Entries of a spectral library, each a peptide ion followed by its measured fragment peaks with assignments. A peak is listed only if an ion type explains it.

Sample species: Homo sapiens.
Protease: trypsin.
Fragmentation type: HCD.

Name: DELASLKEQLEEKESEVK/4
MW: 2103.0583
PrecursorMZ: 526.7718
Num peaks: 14
101.071 10 imm(Q)
102.056 25 imm(E)
129.102 100 y1-H2O
130.087 40 y1-NH3
147.113 55 y1
217.082 54 a2
245.077 31 b2
246.181 19 y2
375.224 10 y3
591.298 9 y5
719.398 6 y6
738.382 8 y12++
848.436 7 y7
977.471 5 y8
Assignment confidence: 0.99

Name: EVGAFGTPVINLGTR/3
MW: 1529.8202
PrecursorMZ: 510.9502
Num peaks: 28
102.056 29 a1
120.081 95 imm(F)
143.118 11 int(LG-CO)
159.078 9 int(GT)
169.134 44 int(PV-CO)
171.112 10 int(LG)
175.120 47 y1
197.129 44 int(PV)
200.140 8 int(IN-CO)
201.124 54 a2
211.109 18 b2-H2O
228.135 16 int(IN)
229.120 8 b2
268.131 10 b3-H2O
327.203 8 int(VIN)
333.189 59 y3
339.167 25 b4-H2O
428.264 18 y4-H2O
435.264 55 y8++
446.273 41 y4
504.245 7 b5
543.286 8 y5-NH3
560.319 68 y5
644.302 28 b7-H2O
662.316 8 b7
673.401 100 y6
772.463 26 y7
869.522 48 y8
Assignment confidence: 0.99

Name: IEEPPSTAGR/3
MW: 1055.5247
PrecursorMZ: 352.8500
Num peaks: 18
74.061 10 imm(T)
84.045 12 imm(E-H2O)
86.097 100 imm(L/I)
102.055 9 imm(E)
112.087 2 imm(R-NH3)
158.092 2 y1-NH3
175.119 17 y1
215.140 12 a2
232.140 8 y2
286.150 8 y3-NH3
303.177 8 y3
334.186 2 y7-H2O++
343.192 14 y7++
398.706 6 y8-H2O++
404.225 5 y4
407.712 19 y8++
463.228 13 y9-H2O++
472.233 35 y9++
Assignment confidence: 0.99

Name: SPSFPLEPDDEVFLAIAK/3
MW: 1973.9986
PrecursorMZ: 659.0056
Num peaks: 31
120.081 33 imm(F)
129.102 12 y1-H2O
130.086 7 y1-NH3
147.113 14 y1
185.092 15 b2
200.139 6 y2-H2O
218.150 32 y2
254.114 14 b3-H2O
328.113 40 int(PDD)
331.233 21 y3
332.196 29 int(FLA)
340.186 18 int(PLE)
391.197 6 a4
401.181 12 b4-H2O
402.270 42 y4
419.192 9 b4
457.155 23 int(EPDD)
487.255 7 int(FPLE)
515.356 35 y5
609.325 11 y11++
609.826 11 y11++ 13C
611.320 8 b6-H2O
629.327 7 b6
662.422 100 y6
740.357 13 b7-H2O
758.370 20 b7
761.489 30 y7
890.541 9 y8
1005.556 12 y9
1120.582 6 y10
1214.507 8 b11
Assignment confidence: 0.99

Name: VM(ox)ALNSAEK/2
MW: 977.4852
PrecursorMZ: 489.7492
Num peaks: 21
129.102 21 y1-H2O
130.086 4 y1-NH3
147.113 12 y1
183.113 27 b2-CH4SO
202.081 3 int(NS)
247.110 30 b2
254.149 4 b3-CH4SO
258.145 7 y2-H2O
276.155 4 y2
318.147 12 b3
347.194 6 y3
408.216 24 y8-CH4SO++
434.225 7 y4
440.216 6 y8++
457.750 18 prec-CH4SO++
531.240 4 y5-NH3
548.266 20 y5
661.352 19 y6
732.389 100 y7
815.422 17 y8-CH4SO
879.425 12 y8
Assignment confidence: 0.99